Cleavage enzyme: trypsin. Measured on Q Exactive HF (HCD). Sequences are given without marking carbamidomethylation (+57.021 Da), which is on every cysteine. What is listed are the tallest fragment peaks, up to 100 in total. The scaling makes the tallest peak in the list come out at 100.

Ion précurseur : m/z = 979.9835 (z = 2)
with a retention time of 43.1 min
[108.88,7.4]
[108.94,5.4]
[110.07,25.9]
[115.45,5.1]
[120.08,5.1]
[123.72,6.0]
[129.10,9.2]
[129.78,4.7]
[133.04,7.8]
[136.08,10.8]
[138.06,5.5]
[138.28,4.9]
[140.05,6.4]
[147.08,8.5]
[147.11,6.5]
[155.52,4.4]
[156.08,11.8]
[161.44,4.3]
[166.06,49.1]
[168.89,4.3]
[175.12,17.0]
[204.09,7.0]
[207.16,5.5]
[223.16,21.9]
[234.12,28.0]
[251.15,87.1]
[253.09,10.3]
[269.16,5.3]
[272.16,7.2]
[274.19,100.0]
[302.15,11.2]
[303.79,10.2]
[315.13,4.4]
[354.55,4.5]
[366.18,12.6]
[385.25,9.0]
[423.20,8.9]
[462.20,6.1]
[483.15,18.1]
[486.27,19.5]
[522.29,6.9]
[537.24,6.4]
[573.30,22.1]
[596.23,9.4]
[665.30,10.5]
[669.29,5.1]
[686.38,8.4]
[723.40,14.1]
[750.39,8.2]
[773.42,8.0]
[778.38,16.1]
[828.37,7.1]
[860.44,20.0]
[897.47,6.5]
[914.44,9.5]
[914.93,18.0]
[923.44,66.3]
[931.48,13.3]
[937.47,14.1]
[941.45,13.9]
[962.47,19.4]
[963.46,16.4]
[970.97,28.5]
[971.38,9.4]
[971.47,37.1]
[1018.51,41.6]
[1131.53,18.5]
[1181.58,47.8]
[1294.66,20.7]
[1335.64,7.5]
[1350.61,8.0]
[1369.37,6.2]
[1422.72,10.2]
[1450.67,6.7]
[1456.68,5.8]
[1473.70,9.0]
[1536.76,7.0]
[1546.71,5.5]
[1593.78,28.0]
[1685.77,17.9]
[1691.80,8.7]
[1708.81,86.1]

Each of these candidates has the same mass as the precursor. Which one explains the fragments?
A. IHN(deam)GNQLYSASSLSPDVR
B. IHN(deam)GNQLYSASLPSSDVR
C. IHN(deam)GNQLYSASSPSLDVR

A, that is, IHN(deam)GNQLYSASSLSPDVR. b and y ions matched: 25 for A, 21 for B and 22 for C.

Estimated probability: 99%
Ion assignments:
immonium H	110.07
immonium Y	136.08
y1	175.12
a2	223.16
b2	251.15
HN(deam) internal	253.09
y2	274.19
b3	366.18
b4	423.20
y4	486.27
b5	537.24
y5	573.30
b6	665.30
y6	686.38
a7	750.39
y7	773.42
b7	778.38
y8	860.44
y17-17^2+	914.93
y17^2+	923.44
y9	931.48
b8	941.45
prec-18^2+	970.97
prec-17^2+	971.47
y10	1018.51
y11	1181.58
y12	1294.66
y13	1422.72
b14-17	1456.68
b14	1473.70
y14	1536.76
y15	1593.78
b16	1685.77
y16-17	1691.80
y16	1708.81